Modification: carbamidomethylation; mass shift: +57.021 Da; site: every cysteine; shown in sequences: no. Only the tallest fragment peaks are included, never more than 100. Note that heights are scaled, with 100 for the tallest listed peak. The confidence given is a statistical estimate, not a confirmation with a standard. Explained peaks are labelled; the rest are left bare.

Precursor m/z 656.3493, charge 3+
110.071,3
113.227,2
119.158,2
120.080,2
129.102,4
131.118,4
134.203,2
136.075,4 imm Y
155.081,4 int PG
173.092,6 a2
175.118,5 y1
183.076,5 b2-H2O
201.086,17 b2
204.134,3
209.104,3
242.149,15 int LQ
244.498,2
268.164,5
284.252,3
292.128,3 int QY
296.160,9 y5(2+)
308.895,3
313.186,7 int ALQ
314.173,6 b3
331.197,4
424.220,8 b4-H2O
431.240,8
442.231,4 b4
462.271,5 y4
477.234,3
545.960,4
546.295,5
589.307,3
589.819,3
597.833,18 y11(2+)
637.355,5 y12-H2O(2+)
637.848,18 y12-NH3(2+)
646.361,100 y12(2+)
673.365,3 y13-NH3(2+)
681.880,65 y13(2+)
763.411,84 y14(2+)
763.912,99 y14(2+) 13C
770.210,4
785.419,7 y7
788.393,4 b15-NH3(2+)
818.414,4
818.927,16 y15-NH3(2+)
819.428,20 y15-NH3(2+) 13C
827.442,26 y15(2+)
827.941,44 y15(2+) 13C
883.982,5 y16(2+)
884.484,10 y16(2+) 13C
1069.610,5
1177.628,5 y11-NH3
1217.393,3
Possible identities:
1. EALQYAPPGVRPPESLSR, probability 0.99
PTMs: none
Calculated monoisotopic mass: 1966.0272 Da
Error: -0.6 ppm
Bond coverage: 10 of 17
Protein match: Peptidase, M28 family protein (TGME49_225850, S8F0T7)
Residues: 1126-1143
Organism: Toxoplasma gondii
Neutral mass: 1966.026 Da

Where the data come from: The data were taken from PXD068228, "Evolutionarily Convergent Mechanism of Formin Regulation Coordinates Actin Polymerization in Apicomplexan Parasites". Sampled organism(s): Toxoplasma gondii ME49. Experimental condition: strain: ME49; extract: in-gel tryptic digest. Proteolytic enzyme: trypsin. Note that the instrument was Orbitrap Eclipse.